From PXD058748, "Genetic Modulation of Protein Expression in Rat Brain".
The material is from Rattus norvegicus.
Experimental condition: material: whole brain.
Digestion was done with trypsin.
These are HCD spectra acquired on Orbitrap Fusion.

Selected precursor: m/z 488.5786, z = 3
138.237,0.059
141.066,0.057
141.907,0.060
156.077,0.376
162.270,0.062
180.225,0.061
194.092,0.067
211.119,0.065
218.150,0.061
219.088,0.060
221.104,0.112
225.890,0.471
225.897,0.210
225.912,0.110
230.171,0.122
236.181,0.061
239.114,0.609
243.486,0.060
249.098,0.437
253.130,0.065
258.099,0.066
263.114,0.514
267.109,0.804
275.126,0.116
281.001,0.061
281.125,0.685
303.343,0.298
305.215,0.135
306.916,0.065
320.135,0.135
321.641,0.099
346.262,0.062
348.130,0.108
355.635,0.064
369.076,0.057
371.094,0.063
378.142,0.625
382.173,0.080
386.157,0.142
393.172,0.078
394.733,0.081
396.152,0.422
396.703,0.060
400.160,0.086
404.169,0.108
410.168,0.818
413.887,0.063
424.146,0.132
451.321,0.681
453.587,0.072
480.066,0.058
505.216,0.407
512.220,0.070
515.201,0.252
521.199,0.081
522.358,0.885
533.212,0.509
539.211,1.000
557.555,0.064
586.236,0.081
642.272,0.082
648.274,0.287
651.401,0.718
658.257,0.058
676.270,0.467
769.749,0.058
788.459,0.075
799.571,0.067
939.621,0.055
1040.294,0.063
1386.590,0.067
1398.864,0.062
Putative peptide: [+42.0106]-THEEHHEAK[+304.2071] (99%)
Mods: acetylation on the N-terminus and a TMTpro tag on K9
Molecular formula: C56[13C]7H95N17[15N]2O21
Theoretical neutral mass: 1462.7125 Da
Error: +1.0 ppm
Backbone bonds with an ion: 7 of 8
Organism: Rattus norvegicus
Residues whose order the peaks leave open: T1-H2
Peaks accounted for: 539.211 is b4, 522.358 is y2, 410.168 is b3, 267.109 is int. HE, 651.401 is y3, 281.125 is b2, 451.321 is y1, 378.142 is int. HEE-H2O, 239.114 is int. HE-CO, 263.114 is b2-H2O, 533.212 is int. HEEH, 676.270 is b5, 249.098 is int. HE-H2O, 396.152 is int. HEE, 648.274 is a5, 386.157 is int. EHH-H2O, 305.215 is tag ion, 275.126 is int. HH, 404.169 is int. EHH, 394.733 is y4++, 521.199 is b4-H2O, 382.173 is a3, 788.459 is y4, 253.130 is a2, 658.257 is b5-H2O, 141.066 is b2++